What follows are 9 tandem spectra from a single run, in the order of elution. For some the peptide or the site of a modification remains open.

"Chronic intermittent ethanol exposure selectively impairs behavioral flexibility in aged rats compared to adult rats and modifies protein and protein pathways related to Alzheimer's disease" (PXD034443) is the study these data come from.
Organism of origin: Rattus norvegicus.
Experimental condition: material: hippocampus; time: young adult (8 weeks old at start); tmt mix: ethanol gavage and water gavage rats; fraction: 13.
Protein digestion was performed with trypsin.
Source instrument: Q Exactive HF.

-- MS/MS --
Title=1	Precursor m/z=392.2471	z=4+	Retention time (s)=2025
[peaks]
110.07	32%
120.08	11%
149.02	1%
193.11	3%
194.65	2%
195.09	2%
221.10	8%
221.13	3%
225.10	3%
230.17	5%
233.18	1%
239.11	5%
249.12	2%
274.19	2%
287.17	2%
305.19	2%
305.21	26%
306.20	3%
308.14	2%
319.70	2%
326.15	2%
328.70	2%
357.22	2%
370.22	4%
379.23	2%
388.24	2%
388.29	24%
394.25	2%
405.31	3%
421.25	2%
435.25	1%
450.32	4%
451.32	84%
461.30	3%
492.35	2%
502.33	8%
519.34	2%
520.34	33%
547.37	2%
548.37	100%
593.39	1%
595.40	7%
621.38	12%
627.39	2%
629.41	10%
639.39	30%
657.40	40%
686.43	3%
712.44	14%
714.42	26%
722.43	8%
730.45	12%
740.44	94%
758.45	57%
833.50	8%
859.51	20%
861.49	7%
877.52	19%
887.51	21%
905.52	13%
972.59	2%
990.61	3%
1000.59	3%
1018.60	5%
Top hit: K[TMTpro]SHTFLPK[TMTpro] - good
Mass error: +0.4 ppm
Bond coverage: 6 of 7
From protein: 2',3'-cyclic-nucleotide 3'-phosphodiesterase (Cnp, P13233)
Location: 8-15
Peak assignments:
  548.37 y2
  740.44 b4-H2O
  451.32 y1
  758.45 b4
  657.40 b3
  520.34 b2
  110.07 immonium H
  639.39 b3-H2O
  305.21 whole tag
  887.51 b5-H2O
  877.52 a5
  905.52 b5
  730.45 a4
  120.08 immonium F
  629.41 a3
  221.10 internal HT-H2O
  502.33 b2-H2O
  1018.60 b6
  239.11 internal HT
  221.13 internal TF-CO
  1000.59 b6-H2O
  225.10 internal SH
  405.31 a1
  990.61 a6
  308.14 internal SHT-H2O
  249.12 internal TF
  492.35 a2
  326.15 internal SHT

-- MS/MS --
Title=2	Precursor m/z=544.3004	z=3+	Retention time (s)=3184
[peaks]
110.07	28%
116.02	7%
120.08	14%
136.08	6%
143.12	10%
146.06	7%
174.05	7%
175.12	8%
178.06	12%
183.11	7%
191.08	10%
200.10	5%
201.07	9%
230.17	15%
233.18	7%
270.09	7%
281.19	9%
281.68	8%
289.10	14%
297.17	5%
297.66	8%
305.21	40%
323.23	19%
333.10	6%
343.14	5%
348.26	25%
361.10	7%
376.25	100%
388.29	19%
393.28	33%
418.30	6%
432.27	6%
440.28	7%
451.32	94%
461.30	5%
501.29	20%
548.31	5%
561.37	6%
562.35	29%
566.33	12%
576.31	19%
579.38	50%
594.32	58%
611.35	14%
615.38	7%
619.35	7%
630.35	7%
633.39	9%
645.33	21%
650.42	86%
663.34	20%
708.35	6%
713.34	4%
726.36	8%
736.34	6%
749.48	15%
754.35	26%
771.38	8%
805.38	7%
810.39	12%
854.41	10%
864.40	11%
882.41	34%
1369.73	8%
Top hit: [TMTpro]-AW[Dioxidation]C[Carbamidomethyl]QVAQK[TMTpro] - good
Mass error: -0.0 ppm
Bond coverage: 7 of 7
From protein: Glutamate decarboxylase 2 (Gad2, Q05683)
Location: 28-35
Peak assignments:
  376.25 b1
  451.32 y1
  650.42 y3
  594.32 b2
  579.38 y2
  305.21 whole tag
  882.41 b4
  562.35 y2-NH3
  754.35 b3
  348.26 a1
  576.31 b2-H2O
  749.48 y4
  289.10 internal C[Carbamidomethyl]Q
  566.33 a2
  864.40 b4-H2O
  854.41 a4
  633.39 y3-NH3
  281.68 y2-NH3 2+
  726.36 a3
  561.37 y2-H2O
  736.34 b3-H2O
  200.10 internal AQ

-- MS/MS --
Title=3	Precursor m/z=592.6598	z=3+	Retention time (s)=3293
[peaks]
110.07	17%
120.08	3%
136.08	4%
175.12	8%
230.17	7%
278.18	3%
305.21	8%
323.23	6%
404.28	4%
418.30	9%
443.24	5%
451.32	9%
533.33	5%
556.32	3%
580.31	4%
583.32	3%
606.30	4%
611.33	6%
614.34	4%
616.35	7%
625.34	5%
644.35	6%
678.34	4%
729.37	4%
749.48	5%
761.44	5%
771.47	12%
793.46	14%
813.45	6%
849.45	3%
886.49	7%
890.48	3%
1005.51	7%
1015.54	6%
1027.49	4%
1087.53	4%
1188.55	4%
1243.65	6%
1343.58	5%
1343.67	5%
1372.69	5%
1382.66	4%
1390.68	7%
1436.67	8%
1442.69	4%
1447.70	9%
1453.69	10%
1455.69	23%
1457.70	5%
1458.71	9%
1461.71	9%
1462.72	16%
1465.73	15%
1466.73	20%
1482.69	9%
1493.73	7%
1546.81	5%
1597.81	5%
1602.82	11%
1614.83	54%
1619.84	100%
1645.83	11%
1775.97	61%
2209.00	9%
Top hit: [TMTpro]-VEVEEDGQLK[TMTpro] + a sodium ion in place of a proton (+21.982 Da) (site open) - tentative
Peak assignments:
  1775.97 prec
  451.32 y1
  305.21 whole tag
  886.49 y5
  1243.65 y8
  1015.54 y6
  1372.69 y9
  761.44 b4
  749.48 y4
  533.33 b2
  404.28 b1
  678.34 y9-NH3 2+
  1027.49 b6
  890.48 b5

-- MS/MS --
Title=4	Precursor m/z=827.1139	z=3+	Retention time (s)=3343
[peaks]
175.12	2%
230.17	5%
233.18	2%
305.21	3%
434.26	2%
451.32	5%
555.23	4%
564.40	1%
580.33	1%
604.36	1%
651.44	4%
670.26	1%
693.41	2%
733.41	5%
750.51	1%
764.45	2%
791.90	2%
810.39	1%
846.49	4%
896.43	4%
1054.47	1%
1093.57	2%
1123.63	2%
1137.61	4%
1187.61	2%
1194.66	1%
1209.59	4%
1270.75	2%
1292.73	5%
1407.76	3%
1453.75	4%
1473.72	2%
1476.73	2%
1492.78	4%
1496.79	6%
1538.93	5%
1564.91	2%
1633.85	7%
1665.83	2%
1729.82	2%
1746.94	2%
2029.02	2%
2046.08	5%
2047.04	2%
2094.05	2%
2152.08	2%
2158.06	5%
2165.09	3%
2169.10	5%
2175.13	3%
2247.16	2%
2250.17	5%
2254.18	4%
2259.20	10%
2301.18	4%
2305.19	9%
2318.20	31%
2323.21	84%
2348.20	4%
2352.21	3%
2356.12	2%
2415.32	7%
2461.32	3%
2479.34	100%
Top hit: [TMTpro]-EGLELPEDEEEK[TMTpro]K[TMTpro], carrying a sodium ion in place of a proton (+21.982 Da) at an undetermined site - tentative
Peak assignments:
  2479.34 prec
  1633.85 y8
  733.41 b4
  451.32 y1
  1292.73 y5
  2046.08 y12
  846.49 b5
  305.21 whole tag
  1407.76 y6
  1746.94 y9
  434.26 b1
  1187.61 b8
  2029.02 b12
  604.36 b3

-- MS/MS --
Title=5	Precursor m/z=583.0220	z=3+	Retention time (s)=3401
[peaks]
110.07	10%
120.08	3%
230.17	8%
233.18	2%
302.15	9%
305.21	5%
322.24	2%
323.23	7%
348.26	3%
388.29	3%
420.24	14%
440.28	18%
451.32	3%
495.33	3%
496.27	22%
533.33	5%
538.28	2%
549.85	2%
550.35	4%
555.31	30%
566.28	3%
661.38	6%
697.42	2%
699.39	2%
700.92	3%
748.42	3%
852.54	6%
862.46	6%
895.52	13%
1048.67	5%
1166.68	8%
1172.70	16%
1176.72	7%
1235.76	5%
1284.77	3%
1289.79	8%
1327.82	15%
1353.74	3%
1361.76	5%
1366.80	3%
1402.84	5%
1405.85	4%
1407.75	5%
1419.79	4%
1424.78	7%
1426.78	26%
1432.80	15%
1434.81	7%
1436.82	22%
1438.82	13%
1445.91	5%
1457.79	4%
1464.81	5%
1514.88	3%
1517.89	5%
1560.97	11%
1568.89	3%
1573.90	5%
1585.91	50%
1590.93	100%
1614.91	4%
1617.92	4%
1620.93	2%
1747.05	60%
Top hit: [TMTpro]-DK[TMTpro]PVQIRPW - fair
Peak assignments:
  1747.05 prec
  1327.82 y8
  420.24 b1
  895.52 y7
  302.15 y2
  1176.72 b5
  852.54 b2
  1445.91 b7
  305.21 whole tag
  1048.67 b4
  699.39 y5

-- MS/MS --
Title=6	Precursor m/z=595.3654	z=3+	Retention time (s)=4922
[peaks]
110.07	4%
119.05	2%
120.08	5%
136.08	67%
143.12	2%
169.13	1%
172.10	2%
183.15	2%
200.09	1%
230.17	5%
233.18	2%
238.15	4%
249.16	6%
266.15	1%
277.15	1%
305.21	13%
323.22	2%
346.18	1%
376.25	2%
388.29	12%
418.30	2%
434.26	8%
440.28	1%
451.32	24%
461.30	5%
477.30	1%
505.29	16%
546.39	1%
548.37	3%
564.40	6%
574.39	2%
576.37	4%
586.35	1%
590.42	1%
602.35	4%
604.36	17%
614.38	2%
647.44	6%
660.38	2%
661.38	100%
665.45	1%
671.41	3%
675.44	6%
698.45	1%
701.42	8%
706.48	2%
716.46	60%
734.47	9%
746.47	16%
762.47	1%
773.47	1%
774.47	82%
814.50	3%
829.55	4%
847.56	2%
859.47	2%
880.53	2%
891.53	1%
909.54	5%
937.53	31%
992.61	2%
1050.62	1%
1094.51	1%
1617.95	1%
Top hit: [TMTpro]-EAVGIYIS[Dehydrated]TLK[TMTpro] - tentative; else [TMTpro]-EAVGIYIST[Dehydrated]LK[TMTpro] - speculative
From protein: Activator of 90 kDa heat shock protein ATPase homolog 1 (Ahsa1, M0R811)
Location: 146-156
Peak assignments (best match):
  661.38 b4
  774.47 b5
  136.08 immonium Y
  716.46 y4-H2O
  937.53 b6
  451.32 y1
  604.36 b3
  746.47 a5
  505.29 b2
  305.21 whole tag
  734.47 y4
  434.26 b1
  564.40 y2
  647.44 y3-H2O
  249.16 internal IY-CO
  909.54 a6
  576.37 a3
  829.55 y5-H2O
  847.56 y5
  992.61 y6-H2O
  477.30 a2
  277.15 internal IY
  665.45 y3
  546.39 y2-H2O
  346.18 internal YIS[Dehydrated]
  1050.62 b7
  586.35 b3-H2O

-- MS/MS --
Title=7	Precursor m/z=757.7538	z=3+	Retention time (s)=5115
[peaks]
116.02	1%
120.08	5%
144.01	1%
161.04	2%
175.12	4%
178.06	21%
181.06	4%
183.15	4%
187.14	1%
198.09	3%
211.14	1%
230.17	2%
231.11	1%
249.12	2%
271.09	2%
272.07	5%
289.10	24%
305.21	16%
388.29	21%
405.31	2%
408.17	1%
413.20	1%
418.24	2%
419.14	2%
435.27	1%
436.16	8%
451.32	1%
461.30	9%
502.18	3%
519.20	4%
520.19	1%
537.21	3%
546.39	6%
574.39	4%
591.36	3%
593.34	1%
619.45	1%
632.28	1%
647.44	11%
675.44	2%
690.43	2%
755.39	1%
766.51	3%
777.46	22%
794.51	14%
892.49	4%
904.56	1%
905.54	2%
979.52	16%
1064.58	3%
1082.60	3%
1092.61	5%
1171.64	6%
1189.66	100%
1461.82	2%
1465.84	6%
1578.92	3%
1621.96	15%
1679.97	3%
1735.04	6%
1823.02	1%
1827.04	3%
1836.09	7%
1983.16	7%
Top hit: C[Carbamidomethyl]QFTLK[TMTpro]PISDSVGVFLR - firm
Mass error: -1.0 ppm
Bond coverage: 13 of 16
From protein: Calcium uniporter protein (Mcu, A6K3V1)
Location: 96-112
Peak assignments:
  1189.66 y11
  289.10 b2
  777.46 y7
  979.52 y9
  305.21 whole tag
  1621.96 y12
  794.51 internal FTLK[TMTpro]
  647.44 internal TLK[TMTpro]
  436.16 b3
  1983.16 y15
  1836.09 y14
  546.39 internal LK[TMTpro]
  1171.64 y11-H2O
  1735.04 y13
  272.07 b2-NH3
  1092.61 y10
  120.08 immonium F
  175.12 y1
  892.49 y8
  519.20 b4-H2O
  183.15 internal PI-CO
  591.36 y5
  537.21 b4
  1064.58 b6-H2O
  1082.60 b6
  271.09 b2-H2O
  419.14 b3-NH3
  690.43 y6
  249.12 internal FT
  418.24 y3-NH3
  231.11 internal FT-H2O
  520.19 b4-NH3
  413.20 internal PISD
  408.17 a3
  435.27 y3
  211.14 internal PI
  632.28 b5-H2O

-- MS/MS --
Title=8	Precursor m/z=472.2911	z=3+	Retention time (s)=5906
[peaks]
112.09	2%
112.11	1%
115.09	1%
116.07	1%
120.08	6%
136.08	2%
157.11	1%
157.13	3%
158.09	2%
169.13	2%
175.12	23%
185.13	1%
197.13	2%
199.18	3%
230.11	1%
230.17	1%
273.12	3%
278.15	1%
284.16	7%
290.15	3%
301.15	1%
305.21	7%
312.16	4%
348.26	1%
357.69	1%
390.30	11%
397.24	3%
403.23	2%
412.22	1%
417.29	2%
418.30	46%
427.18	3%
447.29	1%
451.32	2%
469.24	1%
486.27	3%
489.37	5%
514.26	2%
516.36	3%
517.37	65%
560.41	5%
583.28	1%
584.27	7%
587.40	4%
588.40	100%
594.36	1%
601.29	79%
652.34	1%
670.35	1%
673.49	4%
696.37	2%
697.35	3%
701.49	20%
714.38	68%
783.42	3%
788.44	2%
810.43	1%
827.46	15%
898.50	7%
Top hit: [TMTpro]-LVALLDT[Dehydrated]LDR - good
Mass error: -0.1 ppm
Bond coverage: 9 of 9
From protein: Serine/threonine-protein phosphatase 2A activator (Ptpa, A0ABK0L0P6)
Location: 77-86
Peak assignments:
  588.40 b3
  601.29 y5
  714.38 y6
  517.37 b2
  418.30 b1
  175.12 y1
  701.49 b4
  827.46 y7
  390.30 a1
  898.50 y8
  584.27 y5-NH3
  305.21 whole tag
  560.41 a3
  489.37 a2
  312.16 internal LDT[Dehydrated]
  673.49 a4
  427.18 internal DT[Dehydrated]LD
  290.15 y2
  273.12 y2-NH3
  697.35 y6-NH3
  157.13 internal AL-CO
  486.27 y4
  158.09 y1-NH3
  696.37 y6-H2O
  197.13 internal T[Dehydrated]L
  112.09 immonium R-NH3
  403.23 y3
  169.13 internal T[Dehydrated]L-CO
  185.13 internal AL
  301.15 y5 2+
  583.28 y5-H2O
  469.24 y4-NH3
  157.11 y1-H2O
  357.69 y6 2+
  810.43 y7-NH3

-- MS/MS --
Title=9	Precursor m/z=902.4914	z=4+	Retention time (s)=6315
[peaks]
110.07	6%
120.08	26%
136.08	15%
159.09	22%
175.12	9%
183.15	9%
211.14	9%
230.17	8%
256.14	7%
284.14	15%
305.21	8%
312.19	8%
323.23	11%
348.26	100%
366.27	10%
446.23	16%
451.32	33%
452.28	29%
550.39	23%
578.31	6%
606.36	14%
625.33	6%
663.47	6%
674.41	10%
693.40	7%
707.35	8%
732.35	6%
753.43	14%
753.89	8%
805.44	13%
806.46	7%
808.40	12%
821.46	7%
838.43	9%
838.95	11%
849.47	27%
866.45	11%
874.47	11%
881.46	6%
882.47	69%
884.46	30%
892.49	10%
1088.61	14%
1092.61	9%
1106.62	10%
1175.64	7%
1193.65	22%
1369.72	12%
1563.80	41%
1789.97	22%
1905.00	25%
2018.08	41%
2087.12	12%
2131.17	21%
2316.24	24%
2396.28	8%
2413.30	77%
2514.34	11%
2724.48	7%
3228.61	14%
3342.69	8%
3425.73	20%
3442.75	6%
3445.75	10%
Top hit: [TMTpro]-QLAGMSLTIADLSEVDK[TMTpro]DFIPGLMYIR with an M+2 precursor - good
Bond coverage: 6 of 26
From protein: E3 ubiquitin-protein ligase HERC2 (Herc2, A0A0G2JUC9)
Location: 4563-4589
Peak assignments:
  849.47 y7
  120.08 immonium F
  136.08 immonium Y
  1088.61 b8-H2O
  2087.12 y15
  874.47 b6-H2O
  674.41 b4
  892.49 b6
  1106.62 b8
  175.12 y1
  305.21 whole tag